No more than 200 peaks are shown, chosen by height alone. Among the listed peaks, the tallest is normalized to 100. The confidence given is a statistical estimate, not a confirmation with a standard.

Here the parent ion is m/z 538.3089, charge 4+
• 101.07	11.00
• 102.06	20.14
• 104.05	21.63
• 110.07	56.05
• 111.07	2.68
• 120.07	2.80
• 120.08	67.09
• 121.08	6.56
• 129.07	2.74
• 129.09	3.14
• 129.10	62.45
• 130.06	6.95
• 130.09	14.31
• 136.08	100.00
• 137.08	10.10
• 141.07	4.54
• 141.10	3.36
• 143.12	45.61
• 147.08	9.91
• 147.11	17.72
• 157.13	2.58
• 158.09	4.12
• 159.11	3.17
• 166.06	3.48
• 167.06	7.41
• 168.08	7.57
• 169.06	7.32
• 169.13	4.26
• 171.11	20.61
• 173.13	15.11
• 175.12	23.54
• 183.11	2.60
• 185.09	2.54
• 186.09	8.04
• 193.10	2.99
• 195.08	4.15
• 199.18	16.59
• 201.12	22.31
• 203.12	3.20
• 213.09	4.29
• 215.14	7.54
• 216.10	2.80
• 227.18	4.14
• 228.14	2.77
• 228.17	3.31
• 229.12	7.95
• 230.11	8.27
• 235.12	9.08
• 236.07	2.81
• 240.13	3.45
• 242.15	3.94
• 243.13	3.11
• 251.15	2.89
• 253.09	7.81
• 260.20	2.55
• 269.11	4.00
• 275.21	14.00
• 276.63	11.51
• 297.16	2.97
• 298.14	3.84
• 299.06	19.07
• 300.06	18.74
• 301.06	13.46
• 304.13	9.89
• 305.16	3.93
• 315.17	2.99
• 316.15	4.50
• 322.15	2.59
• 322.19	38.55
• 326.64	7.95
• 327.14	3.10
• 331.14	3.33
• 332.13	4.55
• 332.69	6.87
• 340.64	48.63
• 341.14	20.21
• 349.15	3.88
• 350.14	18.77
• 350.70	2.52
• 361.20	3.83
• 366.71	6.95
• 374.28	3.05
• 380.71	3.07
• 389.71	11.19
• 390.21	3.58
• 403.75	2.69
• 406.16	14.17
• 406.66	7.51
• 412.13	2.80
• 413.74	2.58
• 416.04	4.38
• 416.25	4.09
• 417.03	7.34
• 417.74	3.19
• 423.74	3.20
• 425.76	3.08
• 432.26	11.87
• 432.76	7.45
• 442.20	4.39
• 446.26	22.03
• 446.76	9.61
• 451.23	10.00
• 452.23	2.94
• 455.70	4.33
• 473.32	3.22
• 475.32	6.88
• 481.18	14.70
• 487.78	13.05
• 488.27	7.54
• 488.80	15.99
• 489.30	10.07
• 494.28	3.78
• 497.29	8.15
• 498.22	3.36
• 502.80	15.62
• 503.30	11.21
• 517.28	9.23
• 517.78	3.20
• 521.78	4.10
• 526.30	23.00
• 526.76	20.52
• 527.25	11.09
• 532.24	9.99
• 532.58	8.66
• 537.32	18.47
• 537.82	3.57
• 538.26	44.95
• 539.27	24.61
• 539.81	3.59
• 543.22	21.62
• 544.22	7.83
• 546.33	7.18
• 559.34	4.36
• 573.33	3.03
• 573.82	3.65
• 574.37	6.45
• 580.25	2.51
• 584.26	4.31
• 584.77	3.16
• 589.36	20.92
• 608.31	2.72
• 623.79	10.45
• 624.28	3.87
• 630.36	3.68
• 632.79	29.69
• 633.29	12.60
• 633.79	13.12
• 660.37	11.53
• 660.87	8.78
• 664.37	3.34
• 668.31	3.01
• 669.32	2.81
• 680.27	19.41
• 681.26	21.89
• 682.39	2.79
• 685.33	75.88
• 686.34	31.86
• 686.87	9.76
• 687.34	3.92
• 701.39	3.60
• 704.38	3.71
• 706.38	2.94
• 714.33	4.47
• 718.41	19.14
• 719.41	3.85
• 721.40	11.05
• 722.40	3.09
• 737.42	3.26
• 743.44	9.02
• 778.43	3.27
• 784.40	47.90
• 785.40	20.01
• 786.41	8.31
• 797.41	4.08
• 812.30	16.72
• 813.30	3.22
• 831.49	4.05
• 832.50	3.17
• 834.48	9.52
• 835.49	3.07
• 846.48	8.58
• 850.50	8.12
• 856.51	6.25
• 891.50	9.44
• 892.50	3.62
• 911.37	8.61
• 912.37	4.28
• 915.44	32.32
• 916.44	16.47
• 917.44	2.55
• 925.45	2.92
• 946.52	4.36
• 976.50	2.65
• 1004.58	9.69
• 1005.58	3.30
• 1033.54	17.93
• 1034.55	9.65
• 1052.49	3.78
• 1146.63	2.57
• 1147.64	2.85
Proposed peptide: AVKLHDNLIISDLENTVKK
Certainty: 0.99
Other possibilities: none
Monoisotopic mass: 2149.2107 Da
Precursor error: -1.9 ppm
Cleavages seen: 14 of 18
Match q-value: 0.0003
Protein: Cytospin-A (Specc1l, Q2KN98)
Position in protein: 703-721
Protein's organism: Mus musculus
Measured neutral mass: 2149.206 Da
Stretches of unproven order: A1-V2, K3-D6
Fragment assignments:
  147.11 y1
  275.21 y2
  374.28 y3
  475.32 y4
  159.11 y4^3+
  589.36 y5
  718.41 y6
  831.49 y7
  416.25 y7^2+
  946.52 y8
  517.28 y9^2+
  1146.63 y10
  573.82 y10^2+
  630.36 y11^2+
  171.11 b2
  332.69 b6^2+
  389.71 b7^2+
  891.50 b8
  446.26 b8^2+
  1004.58 b9
  502.80 b9^2+
  559.34 b10^2+
  660.37 b12^2+
  129.10 y1-H2O
  130.09 y1-NH3
  701.39 y6-NH3
  350.70 y6-H2O^2+
  141.10 b3-H2O^2+
  380.71 b7-H2O^2+
  494.28 b9-NH3^2+
  143.12 a2
  297.16 int. NTV-H2O
  298.14 int. ISD-H2O
  315.17 int. NTV
  316.15 int. ISD
  102.06 immonium E
  110.07 immonium H
  111.07 immonium H isotope
  390.21 b7^2+ isotope
  446.76 b8^2+ isotope
  503.30 b9^2+ isotope
  517.78 y9^2+ isotope
  660.87 b12^2+ isotope
  719.41 y6 isotope
  832.50 y7 isotope
  892.50 b8 isotope
  1005.58 b9 isotope
  1147.64 y10 isotope

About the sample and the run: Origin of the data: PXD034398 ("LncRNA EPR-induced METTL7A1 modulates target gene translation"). Material from Mus musculus was analysed. Proteins were cut into peptides with trypsin. Acquisition was done on Q Exactive.